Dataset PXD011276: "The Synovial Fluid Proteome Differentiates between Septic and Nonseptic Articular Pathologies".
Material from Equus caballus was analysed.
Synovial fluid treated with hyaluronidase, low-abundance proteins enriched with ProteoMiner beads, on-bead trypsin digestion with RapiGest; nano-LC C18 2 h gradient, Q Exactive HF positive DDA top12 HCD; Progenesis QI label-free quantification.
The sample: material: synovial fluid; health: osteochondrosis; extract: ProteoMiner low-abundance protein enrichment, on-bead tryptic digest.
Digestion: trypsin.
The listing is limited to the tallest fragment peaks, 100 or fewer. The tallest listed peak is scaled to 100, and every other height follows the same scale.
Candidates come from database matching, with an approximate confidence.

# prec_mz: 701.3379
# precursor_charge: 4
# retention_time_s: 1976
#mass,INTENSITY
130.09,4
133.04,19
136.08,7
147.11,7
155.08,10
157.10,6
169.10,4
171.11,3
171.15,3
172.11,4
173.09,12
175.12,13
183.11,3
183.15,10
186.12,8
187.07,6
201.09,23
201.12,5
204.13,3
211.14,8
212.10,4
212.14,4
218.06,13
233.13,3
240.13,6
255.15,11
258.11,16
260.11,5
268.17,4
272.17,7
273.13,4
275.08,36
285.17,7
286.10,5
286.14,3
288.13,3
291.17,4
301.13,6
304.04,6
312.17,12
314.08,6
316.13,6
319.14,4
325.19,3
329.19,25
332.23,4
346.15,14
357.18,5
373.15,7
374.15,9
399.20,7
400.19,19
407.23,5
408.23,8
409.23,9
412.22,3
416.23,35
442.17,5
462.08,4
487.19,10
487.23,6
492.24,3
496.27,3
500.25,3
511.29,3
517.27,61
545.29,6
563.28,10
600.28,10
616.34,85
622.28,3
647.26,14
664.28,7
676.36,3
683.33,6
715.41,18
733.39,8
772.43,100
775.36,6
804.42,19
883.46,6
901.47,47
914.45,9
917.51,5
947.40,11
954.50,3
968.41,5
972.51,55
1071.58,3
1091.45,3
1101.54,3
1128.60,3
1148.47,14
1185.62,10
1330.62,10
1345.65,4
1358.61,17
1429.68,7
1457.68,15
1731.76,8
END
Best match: RQDSC[Carbamidomethyl]KGDSGGPLVC[Carbamidomethyl]GGVAEGVVTSGPR - 99%
Modifications: carbamidomethylation on C5 and carbamidomethylation on C15
Error: +1.4 ppm
Explained intensity: 78%
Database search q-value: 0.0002
Species: Equus caballus
Precursor neutral mass: 2801.322 Da
Order taken from the database: R1-Q2, G7-D8, S9-G10, P12-L13
Assignments:
- y1, 175.12
- y2, 272.17
- y3, 329.19
- y4, 416.23
- y5, 517.27
- y6, 616.34
- y7, 715.41
- y8, 772.43
- y9, 901.47
- y10, 972.51
- y11, 1071.58
- y12, 1128.60
- y13, 1185.62
- y14, 1345.65
- b2, 285.17
- b3, 400.19
- b4, 487.23
- b5, 647.26
- b6, 775.36
- b8, 947.40
- b10, 1091.45
- b11, 1148.47
- b13, 1358.61
- b14, 1457.68
- b17, 1731.76
- y2-NH3, 255.15
- y3-NH3, 312.17
- y4-NH3, 399.20
- y5-NH3, 500.25
- y9-H2O, 883.46
- y10-H2O, 954.50
- a13, 1330.62
- a14, 1429.68
- internal-GP, 155.08
- internal-GV, 157.10
- internal-VA, 171.11
- internal-AE-CO, 173.09
- internal-VT-H2O, 183.11
- internal-PL-CO, 183.15
- internal-KG, 186.12
- internal-EG, 187.07
- internal-AE, 201.09
- internal-VT, 201.12
- internal-PL, 211.14
- internal-GGP, 212.10
- internal-C[Carbamidomethyl]G, 218.06
- internal-AEG, 258.11
- internal-VC[Carbamidomethyl], 260.11
- internal-GPL, 268.17
- internal-C[Carbamidomethyl]GG, 275.08
- internal-EGV, 286.14
- internal-GGPL, 325.19
- internal-C[Carbamidomethyl]KG, 346.15
- internal-GVAE, 357.18
- internal-VC[Carbamidomethyl]GG, 374.15
- immonium C(cam), 133.04